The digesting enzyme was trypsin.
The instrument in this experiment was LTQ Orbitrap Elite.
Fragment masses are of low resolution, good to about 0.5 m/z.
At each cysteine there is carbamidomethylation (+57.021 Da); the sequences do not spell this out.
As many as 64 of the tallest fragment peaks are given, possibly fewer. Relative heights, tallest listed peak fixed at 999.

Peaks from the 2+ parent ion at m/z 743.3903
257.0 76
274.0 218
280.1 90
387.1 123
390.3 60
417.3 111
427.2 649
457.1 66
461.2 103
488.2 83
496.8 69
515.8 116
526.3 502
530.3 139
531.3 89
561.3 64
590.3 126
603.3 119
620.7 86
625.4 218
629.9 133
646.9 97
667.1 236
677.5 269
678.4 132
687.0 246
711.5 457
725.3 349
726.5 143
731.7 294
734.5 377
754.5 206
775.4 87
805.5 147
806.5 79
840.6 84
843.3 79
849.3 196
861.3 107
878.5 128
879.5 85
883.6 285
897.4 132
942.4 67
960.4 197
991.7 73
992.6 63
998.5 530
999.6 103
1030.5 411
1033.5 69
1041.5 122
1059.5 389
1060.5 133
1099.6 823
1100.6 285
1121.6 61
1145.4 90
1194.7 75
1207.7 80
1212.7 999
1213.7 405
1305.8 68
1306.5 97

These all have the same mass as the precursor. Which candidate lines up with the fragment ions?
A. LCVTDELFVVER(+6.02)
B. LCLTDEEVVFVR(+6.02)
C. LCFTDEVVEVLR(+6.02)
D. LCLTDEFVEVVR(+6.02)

Choice B (LCLTDEEVVFVR(+6.02)). Match counts for b and y ions: 5 for A, 18 for B, 5 for C and 13 for D.

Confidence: very high, 99%
Assigned peaks:
- y_10, 1212.7
- y_9, 1099.6
- y_3, 427.2
- y_8, 998.5
- y_4, 526.3
- y_10+i, 1213.7
- b_9, 1059.5
- precursor-H2O(2+), 734.5
- y_7, 883.6
- y_9+i, 1100.6
- y_11(2+), 687.0
- b_2, 274.0
- y_5, 625.4
- y_6, 754.5
- b_8, 960.4
- b_9+i, 1060.5
- b_3, 387.1
- b_9-H2O, 1041.5
- b_5, 603.3
- b_7, 861.3
- y_8+i, 999.6
- y_2, 280.1
- b_4, 488.2
- b_7-H2O, 843.3
- b_2-NH3, 257.0
- y_10-H2O, 1194.7
- b_11, 1305.8
- b_8-H2O, 942.4